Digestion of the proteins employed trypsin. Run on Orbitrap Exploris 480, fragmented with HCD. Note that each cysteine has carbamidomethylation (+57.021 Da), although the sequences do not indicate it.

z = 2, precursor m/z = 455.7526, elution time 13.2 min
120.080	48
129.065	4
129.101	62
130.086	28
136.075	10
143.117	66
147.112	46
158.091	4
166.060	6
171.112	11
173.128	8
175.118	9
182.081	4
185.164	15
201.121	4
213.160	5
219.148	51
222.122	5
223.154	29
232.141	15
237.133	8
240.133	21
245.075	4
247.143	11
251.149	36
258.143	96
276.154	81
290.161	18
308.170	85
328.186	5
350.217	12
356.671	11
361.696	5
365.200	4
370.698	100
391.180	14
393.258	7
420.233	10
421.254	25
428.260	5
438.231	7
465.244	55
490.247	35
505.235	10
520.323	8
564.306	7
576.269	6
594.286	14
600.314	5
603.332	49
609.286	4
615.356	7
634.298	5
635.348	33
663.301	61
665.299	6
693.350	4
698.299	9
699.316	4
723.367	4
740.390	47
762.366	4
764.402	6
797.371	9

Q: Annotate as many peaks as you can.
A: {"147.112": "y1", "276.154": "y2", "391.180": "y3", "490.247": "y4", "603.332": "y5", "740.390": "y6", "370.698": "y6^2", "420.233": "y7^2", "171.112": "b2", "308.170": "b3", "421.254": "b4", "520.323": "b5", "635.348": "b6", "129.101": "y1-H2O", "130.086": "y1-NH3", "258.143": "y2-H2O", "723.367": "y6-NH3", "361.696": "y6-H2O^2", "290.161": "b3-H2O", "143.117": "a2", "393.258": "a4", "185.164": "internal IV-CO", "213.160": "internal IV", "223.154": "internal HI-CO", "237.133": "internal VH", "245.075": "internal DE", "251.149": "internal HI", "328.186": "internal IVD", "350.217": "internal VHI", "465.244": "internal HIVD"}

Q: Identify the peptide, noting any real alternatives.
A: AVHIVDEK, probability 0.99

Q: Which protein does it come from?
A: RRM domain-containing protein (nono-1, B3GWA1), residues 218 to 225.

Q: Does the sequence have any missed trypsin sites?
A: Zero missed sites.